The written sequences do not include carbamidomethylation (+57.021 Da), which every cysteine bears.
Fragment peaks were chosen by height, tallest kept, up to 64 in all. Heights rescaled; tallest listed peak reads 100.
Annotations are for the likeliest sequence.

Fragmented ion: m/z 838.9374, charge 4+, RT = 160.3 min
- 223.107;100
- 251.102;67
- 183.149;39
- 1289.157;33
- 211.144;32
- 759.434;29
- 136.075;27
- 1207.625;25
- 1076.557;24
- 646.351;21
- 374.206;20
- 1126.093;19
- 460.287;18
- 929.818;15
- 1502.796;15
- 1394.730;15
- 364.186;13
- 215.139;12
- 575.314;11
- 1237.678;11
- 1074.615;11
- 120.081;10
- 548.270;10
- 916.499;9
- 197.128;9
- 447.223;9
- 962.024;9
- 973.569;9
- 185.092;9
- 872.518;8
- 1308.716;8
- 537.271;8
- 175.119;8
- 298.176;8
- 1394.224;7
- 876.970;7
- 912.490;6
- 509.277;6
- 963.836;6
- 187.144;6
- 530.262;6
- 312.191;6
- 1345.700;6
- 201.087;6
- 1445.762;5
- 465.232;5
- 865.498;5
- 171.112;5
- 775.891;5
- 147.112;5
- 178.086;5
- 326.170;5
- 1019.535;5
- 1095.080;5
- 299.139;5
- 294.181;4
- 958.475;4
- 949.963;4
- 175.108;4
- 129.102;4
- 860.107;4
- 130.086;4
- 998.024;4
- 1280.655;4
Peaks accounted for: y1 at 175.12, y4 at 460.29, y5 at 575.31, y6 at 646.35, y7 at 759.43, y8 at 872.52, y9 at 973.57, y10 at 1074.62, y11 at 1237.68, y12 at 1308.72, y13 at 1445.76, y14 at 1502.80, y16(2+) at 876.97, y17(2+) at 912.49, y18(2+) at 962.02, y19(2+) at 1019.54, y20(2+) at 1076.56, y21(2+) at 1126.09, y22(2+) at 1207.63, y23(2+) at 1289.16, y24(2+) at 1345.70, y25(2+) at 1394.22, y25(3+) at 929.82, b2 at 251.10, b3 at 364.19, b4 at 465.23, b4-H2O at 447.22, b5-H2O at 548.27, a2 at 223.11, VA internal at 171.11, PI-CO internal at 183.15, IT-CO internal at 187.14, IT-H2O internal at 197.13, PI internal at 211.14, IT internal at 215.14, TPI-H2O internal at 294.18, TPI internal at 312.19, PIY internal at 374.21, PIYY internal at 537.27, imm(Y) at 136.08, y25(2+) 13C at 1394.73
Proposed peptides: {"SYITTPIYYVNDVAHIGHAYTTIIADTLAR": "99%"}
Modifications: none
Precursor error: +2.0 ppm
Cleavages seen: 25 of 29
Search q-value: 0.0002
Order not fixed by the main ion series: S1-Y2, H15-I16, T27-A29

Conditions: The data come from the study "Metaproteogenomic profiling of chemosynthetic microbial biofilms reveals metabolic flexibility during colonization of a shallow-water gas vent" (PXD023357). The sample: organism: microbial mat metagenome (Epsilon- and Gammaproteobacteria); material: filamentous microbial biofilm; setting: shallow-water marine gas vent, about 3 m depth; extract: total protein, Laemmli buffer and urea, in-gel trypsin digest; method: label-free nanoLC-MS/MS, C18, Q Exactive HF, data-dependent acquisition. Protease: trypsin.